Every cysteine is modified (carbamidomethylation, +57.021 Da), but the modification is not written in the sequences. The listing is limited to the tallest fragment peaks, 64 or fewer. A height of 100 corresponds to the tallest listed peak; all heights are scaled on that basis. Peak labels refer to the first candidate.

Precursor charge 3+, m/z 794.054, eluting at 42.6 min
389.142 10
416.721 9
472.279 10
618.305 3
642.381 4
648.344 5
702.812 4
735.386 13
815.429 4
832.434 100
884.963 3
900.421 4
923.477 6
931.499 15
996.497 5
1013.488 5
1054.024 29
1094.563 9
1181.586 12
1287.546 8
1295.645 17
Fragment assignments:
  648.344 y5
  735.386 y6 +S
  832.434 y7 +P
  416.721 y7²⁺
  931.499 y8 +V
  1094.563 y9 +Y
  1181.586 y10 +S
  1295.645 y11 +N
  996.497 y17²⁺
  1054.024 y18²⁺ +D
  389.142 b3 +SWD
Candidates:
#1 SWDFLGLEHNSYVPSSSIWR, good, 90%
Elemental formula: C110H154N28O32
Bond coverage: 9 of 19
Measured neutral mass: 2379.140 Da

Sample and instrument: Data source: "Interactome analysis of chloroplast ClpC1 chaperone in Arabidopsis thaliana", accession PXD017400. Organism of origin: Arabidopsis thaliana. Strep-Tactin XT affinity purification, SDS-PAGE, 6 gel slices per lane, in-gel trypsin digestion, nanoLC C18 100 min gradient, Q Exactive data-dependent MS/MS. Conditions of this sample: material: rosette leaf, StrepTactin affinity eluate. Protease for the digest: trypsin. Source instrument: Q Exactive.